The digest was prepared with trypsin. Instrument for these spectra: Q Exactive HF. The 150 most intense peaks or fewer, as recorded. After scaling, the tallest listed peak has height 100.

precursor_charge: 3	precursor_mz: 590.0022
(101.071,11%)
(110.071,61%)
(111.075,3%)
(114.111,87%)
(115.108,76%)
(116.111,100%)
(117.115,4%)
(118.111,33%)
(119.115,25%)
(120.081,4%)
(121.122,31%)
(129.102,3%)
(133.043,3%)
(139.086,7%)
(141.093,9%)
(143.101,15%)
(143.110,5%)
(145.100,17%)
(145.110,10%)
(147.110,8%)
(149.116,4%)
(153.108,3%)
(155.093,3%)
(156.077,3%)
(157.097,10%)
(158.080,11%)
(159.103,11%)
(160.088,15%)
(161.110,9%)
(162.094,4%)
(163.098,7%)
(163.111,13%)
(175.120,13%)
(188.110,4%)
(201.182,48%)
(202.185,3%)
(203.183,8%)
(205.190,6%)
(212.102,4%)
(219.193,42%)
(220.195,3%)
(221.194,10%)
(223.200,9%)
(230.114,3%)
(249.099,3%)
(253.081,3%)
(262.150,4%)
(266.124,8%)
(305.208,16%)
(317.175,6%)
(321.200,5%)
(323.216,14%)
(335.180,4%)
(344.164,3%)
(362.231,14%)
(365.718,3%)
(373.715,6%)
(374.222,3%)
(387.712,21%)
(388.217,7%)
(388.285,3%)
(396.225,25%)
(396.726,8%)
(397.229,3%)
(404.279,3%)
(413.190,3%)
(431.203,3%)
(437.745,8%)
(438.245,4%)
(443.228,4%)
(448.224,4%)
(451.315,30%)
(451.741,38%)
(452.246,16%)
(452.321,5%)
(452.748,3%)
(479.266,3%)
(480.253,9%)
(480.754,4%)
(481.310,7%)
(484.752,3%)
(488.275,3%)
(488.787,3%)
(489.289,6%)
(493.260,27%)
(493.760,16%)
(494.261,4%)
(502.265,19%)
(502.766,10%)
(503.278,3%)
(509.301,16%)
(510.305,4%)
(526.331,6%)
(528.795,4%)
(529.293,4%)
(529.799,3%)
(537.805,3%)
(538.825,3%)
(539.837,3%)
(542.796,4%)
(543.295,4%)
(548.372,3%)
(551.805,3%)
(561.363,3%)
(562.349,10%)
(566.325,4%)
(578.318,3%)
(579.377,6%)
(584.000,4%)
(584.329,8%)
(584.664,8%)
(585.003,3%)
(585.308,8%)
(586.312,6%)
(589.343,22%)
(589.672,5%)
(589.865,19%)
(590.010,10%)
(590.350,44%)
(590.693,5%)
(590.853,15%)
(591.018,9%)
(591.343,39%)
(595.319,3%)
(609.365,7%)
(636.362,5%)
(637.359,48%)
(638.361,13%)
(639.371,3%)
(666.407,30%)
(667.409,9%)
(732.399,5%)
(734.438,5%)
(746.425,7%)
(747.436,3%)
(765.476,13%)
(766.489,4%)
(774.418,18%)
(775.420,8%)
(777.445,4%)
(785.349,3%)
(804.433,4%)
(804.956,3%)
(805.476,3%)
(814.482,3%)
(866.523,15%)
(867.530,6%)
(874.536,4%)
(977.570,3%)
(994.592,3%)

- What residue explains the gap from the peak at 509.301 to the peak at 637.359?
  The residue matching the gap of 128.058 is glutamine (Q), residue mass 128.059.

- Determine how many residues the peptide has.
  The peptide has 10 residues.

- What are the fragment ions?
  y1 at 451.315 | y2 at 579.377 | y3 at 666.407 | y4 at 765.476 | y5 at 866.523 | y6 at 994.592 | y7^2+ at 566.325 | b1 at 362.231 | b2 at 509.301 | b3 at 637.359 | b4 at 774.418 | b4^2+ at 387.712 | b5^2+ at 451.741 | b6^2+ at 502.265 | b7^2+ at 551.805 | b8^2+ at 595.319 | y2-H2O at 561.363 | y2-NH3 at 562.349 | y6-H2O^2+ at 488.787 | b5-NH3^2+ at 443.228 | b6-H2O^2+ at 493.260 | b7-H2O^2+ at 542.796 | a2 at 481.310 | a3 at 609.365 | a4 at 746.425 | parent-H2O^3+ at 584.000 | parent-NH3^3+ at 584.329 | internal-QT-H2O at 212.102 | internal-QT at 230.114 | internal-QH at 266.124 | internal-FQH at 413.190 | immonium Q at 101.071 | immonium H at 110.071 | reporter at 114.111 | reporter at 115.108 | reporter at 116.111 | reporter at 117.115 | reporter at 118.111 | reporter at 119.115 | reporter at 121.122 | immonium H M+1 at 111.075 | b4^2+ M+1 at 388.217 | b5^2+ M+1 at 452.246 | y1 M+1 at 452.321 | b5^2+ M+2 at 452.748 | b6-H2O^2+ M+1 at 493.760 | b6-H2O^2+ M+2 at 494.261 | b6^2+ M+1 at 502.766 | b2 M+1 at 510.305 | b7-H2O^2+ M+1 at 543.295 | parent-NH3^3+ M+1 at 584.664 | parent-NH3^3+ M+2 at 585.003 | b3 M+1 at 638.361 | y3 M+1 at 667.409 | b4 M+1 at 775.420 | y5 M+1 at 867.530

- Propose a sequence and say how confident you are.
  #1 [iTRAQ8plex]-GFQHQTVSQK[iTRAQ8plex], 99%

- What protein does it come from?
  Uncharacterized protein (C7M84_001922, A0A423TSC7), residues 105 to 114.

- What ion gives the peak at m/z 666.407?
  The peak at m/z 666.407 comes from y3, that is, the last 3 residues (SQK), charge 1+.

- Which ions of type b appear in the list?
  b1, b2, b3, b4, b5, b6, b7 and b8.

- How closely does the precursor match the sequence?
  Computed m/z 590.0036, giving -2.3 ppm error.